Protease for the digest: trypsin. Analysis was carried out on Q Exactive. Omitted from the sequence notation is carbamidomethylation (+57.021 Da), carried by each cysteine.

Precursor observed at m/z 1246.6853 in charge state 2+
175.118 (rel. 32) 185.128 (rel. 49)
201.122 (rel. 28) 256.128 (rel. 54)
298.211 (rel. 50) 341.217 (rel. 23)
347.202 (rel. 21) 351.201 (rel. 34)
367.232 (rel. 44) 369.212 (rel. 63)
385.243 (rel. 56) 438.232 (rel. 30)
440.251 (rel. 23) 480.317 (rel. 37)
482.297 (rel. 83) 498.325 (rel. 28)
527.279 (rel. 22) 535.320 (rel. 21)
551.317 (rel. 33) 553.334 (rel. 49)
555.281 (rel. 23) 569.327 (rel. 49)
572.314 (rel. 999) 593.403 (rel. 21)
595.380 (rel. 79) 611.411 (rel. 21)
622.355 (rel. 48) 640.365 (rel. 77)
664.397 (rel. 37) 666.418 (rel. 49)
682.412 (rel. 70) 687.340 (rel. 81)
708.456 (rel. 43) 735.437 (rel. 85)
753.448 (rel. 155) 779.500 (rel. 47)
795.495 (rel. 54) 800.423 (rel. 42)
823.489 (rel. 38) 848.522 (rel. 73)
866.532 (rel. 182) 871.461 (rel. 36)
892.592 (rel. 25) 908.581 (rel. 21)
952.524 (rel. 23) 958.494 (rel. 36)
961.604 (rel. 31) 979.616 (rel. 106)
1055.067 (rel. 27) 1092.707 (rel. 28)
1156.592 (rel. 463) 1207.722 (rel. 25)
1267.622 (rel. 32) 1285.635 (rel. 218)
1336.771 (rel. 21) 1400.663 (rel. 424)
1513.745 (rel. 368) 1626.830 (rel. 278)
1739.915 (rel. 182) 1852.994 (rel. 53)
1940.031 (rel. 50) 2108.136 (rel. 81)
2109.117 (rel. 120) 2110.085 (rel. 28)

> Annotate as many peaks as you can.
175.118 y1, 185.128 b2, 201.122 internal-LS, 256.128 internal-SPA, 298.211 b3, 347.202 y3, 367.232 b4-H2O, 369.212 internal-LSPA, 385.243 b4, 482.297 b5, 535.320 b6-H2O, 553.334 b6, 572.314 y5, 595.380 internal-PASLLL, 622.355 b7-H2O, 640.365 b7, 687.340 y6, 735.437 b8-H2O, 753.448 b8, 800.423 y7, 848.522 b9-H2O, 866.532 b9, 871.461 y8, 958.494 y9, 961.604 b10-H2O, 979.616 b10, 1092.707 b11, 1156.592 y11, 1207.722 b12, 1267.622 y12-H2O, 1285.635 y12, 1336.771 b13, 1400.663 y13, 1513.745 y14, 1626.830 y15, 1739.915 y16, 1852.994 y17, 1940.031 y18, 2108.136 y20

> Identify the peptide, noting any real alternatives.
ALLSPASLLLLDEPTSALDPQTAR
Conf.: confident, 99%